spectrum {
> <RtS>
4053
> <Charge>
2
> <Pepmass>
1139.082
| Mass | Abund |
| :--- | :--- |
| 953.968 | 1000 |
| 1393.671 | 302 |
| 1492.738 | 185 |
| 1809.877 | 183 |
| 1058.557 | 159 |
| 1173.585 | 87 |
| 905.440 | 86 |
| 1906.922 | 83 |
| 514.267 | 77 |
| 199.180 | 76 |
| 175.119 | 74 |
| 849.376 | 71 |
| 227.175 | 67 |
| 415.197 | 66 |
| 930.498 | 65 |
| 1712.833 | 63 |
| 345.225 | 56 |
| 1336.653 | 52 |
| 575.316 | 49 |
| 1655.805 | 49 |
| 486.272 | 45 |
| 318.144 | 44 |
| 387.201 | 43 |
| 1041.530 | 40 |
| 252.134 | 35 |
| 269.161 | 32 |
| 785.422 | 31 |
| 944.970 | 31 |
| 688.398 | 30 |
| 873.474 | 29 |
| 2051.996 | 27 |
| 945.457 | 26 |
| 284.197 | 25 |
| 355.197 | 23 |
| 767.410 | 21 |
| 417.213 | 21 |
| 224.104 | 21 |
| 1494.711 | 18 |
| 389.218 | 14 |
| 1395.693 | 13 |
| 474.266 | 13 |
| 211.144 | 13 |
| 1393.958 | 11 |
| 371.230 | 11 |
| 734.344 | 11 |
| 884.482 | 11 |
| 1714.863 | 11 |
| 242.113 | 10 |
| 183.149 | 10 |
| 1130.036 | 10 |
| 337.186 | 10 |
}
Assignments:
m/z 953.968: y18++
m/z 1393.671: y13
m/z 1492.738: y14
m/z 1809.877: y17
m/z 1058.557: y10
m/z 1173.585: y11
m/z 905.440: y17++
m/z 1906.922: y18
m/z 514.267: int PPGYV
m/z 199.180: a2
m/z 175.119: y1
m/z 227.175: b2
m/z 415.197: int PPGY
m/z 930.498: y9
m/z 1712.833: y16
m/z 345.225: y3
m/z 1336.653: y12
m/z 575.316: y5
m/z 1655.805: y15
m/z 318.144: int PGY
m/z 1041.530: y10-NH3
m/z 252.134: int PPG
m/z 785.422: b8
m/z 944.970: y18-H2O++
m/z 688.398: y6
m/z 873.474: y8
m/z 945.457: y18-NH3++
m/z 284.197: b3
m/z 355.197: int IGSP
m/z 767.410: b8-H2O
m/z 417.213: int PGYV
m/z 224.104: int GSP-H2O
m/z 474.266: y4
m/z 371.230: b4
m/z 884.482: b9
m/z 242.113: int GSP
Ranked matches:
#1 LIGSPPGYVGYDQGGQLTEAVR | 0.99
Intensity explained: 90%
Bond coverage: 18 of 21
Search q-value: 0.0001
From protein: Clp protease ATP binding subunit (clpC, G9FI96)
Position in protein: 592-613
Order taken from the database: G15-Q16, A20-V21

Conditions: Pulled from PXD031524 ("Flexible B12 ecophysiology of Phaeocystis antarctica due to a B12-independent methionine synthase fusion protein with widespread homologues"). Sample source (organism): Phaeocystis antarctica. Digestion protease: trypsin. Instrument = Q Exactive.